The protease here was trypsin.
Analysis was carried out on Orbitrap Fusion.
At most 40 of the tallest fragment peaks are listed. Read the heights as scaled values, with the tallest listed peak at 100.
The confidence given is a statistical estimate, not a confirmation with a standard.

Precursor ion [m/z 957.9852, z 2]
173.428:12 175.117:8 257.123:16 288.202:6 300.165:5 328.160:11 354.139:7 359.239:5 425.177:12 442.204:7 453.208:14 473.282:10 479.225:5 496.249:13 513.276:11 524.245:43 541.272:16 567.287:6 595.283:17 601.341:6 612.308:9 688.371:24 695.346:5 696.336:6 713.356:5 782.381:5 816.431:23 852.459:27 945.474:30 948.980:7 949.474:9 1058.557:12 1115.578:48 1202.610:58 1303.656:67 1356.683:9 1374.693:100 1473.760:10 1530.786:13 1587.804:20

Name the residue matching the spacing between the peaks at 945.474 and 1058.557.
The difference is 113.083, which corresponds to leucine or isoleucine (L/I), residue mass 113.084.

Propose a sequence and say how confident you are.
* AANAGGVATSGLEQSQNALR 99%

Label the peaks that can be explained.
y13	1374.693
y12	1303.656
y11	1202.610
y10	1115.578
b7-NH3	524.245
y8	945.474
y6	688.371
y7	816.431
y16	1587.804
b8-NH3	595.283
b3	257.123
b7	541.272
y15	1530.786
b6-NH3	425.177
y9	1058.557
b4	328.160
a7	513.276
y4	473.282
y14	1473.760
prec-NH3++	949.474
b8	612.308
y13-H2O	1356.683
y1	175.117
prec-H2O++	948.980
b6	442.204
y2	288.202
y5	601.341
y3	359.239
b10-H2O	782.381
b9-H2O	695.346
a4	300.165
b9	713.356

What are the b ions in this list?
b3, b4, b6, b7, b8 and b9.